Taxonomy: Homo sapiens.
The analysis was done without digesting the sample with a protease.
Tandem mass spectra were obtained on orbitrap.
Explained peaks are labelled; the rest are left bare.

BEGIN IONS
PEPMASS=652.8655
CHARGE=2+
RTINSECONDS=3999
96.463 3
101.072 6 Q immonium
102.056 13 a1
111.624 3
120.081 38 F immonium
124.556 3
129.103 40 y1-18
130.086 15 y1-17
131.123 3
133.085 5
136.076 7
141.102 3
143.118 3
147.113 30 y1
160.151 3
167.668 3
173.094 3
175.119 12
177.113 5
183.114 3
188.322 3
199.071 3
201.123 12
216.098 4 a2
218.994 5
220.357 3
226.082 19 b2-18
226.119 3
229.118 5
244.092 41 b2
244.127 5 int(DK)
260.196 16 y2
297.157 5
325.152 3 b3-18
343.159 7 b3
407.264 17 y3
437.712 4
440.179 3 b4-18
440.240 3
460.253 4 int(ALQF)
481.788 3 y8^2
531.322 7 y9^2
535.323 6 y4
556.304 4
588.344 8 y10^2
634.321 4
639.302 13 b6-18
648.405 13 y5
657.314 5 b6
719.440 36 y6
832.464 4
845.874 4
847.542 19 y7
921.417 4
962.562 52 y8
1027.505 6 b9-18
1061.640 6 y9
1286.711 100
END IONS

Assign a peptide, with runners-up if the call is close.
ENVDKALQFLK (99%)